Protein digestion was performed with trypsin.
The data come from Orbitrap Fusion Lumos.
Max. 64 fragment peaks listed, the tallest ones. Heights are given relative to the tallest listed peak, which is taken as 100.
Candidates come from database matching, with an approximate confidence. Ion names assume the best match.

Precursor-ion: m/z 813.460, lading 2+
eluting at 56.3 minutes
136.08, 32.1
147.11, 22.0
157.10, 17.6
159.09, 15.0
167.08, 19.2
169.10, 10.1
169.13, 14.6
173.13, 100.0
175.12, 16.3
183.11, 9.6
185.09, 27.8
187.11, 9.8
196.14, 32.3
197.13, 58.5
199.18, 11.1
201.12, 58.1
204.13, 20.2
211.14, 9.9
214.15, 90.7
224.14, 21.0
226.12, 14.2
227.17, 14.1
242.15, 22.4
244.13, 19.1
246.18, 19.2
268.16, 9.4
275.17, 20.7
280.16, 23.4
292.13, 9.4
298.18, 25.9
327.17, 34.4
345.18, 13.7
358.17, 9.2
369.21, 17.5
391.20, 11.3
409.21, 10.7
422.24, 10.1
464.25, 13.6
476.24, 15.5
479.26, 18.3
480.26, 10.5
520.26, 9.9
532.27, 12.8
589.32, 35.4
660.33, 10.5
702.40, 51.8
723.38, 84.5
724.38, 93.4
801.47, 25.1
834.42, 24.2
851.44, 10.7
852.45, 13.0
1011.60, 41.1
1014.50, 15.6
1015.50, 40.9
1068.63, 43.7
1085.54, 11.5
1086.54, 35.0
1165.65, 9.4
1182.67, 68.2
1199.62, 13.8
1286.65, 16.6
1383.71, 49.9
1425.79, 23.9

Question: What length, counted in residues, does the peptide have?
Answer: The peptide is 16 residues long.

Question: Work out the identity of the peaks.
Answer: 147.11 is y1, 246.18 is y2, 476.24 is y4, 589.32 is y5, 702.40 is y6, 801.47 is y7, 1011.60 is y9, 1068.63 is y10, 1182.67 is y11, 1425.79 is y14, 201.12 is b2, 345.18 is b4, 1165.65 is y11-NH3, 183.11 is b2-H2O, 327.17 is b4-H2O, 173.13 is a2, 226.12 is int(VSG-H2O), 244.13 is int(VSG), 268.16 is int(GPL)

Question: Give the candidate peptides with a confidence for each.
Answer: TVSGVNGPLVILDDVK
Match confidence: 99%
Other contenders: none
Probably co-isolated: QLPSLAYQPFGFAGK [z=2] - 204.13 is y2, 242.15 is b2, 275.17 is y3, 422.24 is y4, 479.26 is y5, 723.38 is y7, 851.44 is y8, 1014.50 is y9, 1085.54 is y10